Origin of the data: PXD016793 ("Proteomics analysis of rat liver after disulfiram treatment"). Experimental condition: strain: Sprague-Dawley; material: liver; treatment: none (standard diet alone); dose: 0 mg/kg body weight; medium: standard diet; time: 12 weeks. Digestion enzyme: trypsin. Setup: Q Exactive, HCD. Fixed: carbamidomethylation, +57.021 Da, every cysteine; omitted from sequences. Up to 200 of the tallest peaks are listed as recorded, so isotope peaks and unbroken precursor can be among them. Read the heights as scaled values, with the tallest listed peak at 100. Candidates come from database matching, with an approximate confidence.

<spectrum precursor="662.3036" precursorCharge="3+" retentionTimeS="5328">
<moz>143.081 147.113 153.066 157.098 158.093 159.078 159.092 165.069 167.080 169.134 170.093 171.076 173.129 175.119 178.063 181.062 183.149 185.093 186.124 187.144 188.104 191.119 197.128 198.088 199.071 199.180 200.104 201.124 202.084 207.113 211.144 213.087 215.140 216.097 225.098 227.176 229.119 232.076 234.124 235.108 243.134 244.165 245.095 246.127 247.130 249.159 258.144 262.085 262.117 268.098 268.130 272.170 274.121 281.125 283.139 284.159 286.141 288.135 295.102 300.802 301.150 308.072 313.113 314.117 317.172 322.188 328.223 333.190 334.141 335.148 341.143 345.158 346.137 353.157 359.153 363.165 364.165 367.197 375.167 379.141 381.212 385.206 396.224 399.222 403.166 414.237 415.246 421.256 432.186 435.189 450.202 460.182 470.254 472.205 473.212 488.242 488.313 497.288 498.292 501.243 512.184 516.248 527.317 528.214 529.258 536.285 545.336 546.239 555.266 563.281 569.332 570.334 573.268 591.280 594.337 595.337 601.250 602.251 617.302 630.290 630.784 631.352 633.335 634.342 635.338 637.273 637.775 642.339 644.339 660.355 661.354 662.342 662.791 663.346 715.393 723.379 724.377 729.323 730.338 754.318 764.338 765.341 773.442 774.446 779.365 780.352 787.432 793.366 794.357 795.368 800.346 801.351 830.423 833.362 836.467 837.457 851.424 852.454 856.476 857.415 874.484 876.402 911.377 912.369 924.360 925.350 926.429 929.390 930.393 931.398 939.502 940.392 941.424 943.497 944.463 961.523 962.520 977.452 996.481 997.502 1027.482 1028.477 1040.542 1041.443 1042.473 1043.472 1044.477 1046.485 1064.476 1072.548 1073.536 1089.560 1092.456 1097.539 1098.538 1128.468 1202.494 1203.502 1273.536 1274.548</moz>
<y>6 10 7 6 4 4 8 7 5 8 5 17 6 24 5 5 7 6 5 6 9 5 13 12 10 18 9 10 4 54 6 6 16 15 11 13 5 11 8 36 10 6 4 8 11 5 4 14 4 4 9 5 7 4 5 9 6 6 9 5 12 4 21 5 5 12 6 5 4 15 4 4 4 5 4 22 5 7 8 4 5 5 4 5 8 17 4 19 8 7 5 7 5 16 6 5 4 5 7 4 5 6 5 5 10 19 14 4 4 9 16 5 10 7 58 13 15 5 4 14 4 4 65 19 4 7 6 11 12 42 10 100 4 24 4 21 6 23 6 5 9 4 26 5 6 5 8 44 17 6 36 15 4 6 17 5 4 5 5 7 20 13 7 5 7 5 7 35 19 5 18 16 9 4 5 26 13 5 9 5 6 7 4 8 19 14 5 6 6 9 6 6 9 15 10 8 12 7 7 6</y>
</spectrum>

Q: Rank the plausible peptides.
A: VPSTIACQSTM[Oxidation]CPDVFR
Assignment confidence: 0.99

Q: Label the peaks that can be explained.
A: 158.093 = y1-NH3 | 169.134 = a2 | 175.119 = y1 | 197.128 = b2 | 268.130 = internal PST-H2O | 284.159 = b3 | 286.141 = internal PST | 317.172 = y5++ | 322.188 = y2 | 345.158 = internal IAC | 367.197 = b4-H2O | 385.206 = b4 | 399.222 = internal PSTI | 421.256 = y3 | 498.292 = b5 | 536.285 = y4 | 569.332 = b6 | 570.334 = b6 13C | 630.290 = internal PSTIAC | 633.335 = y5 | 634.342 = y5 13C | 793.366 = y6 | 857.415 = b8 | 876.402 = y7-CH4SO | 926.429 = b9-H2O | 940.392 = y7 | 944.463 = b9 | 977.452 = y8-CH4SO | 1027.482 = b10-H2O | 1028.477 = b10-NH3 | 1041.443 = y8 | 1064.476 = y9-CH4SO | 1128.468 = y9

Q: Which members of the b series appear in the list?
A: b2, b3, b4, b5, b6, b8 and b9.

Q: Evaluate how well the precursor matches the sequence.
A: The computed m/z is 662.3024; the error is therefore +1.9 ppm.

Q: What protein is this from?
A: Alanine--glyoxylate aminotransferase 2, mitochondrial (Agxt2, Q64565), residues 215 to 231.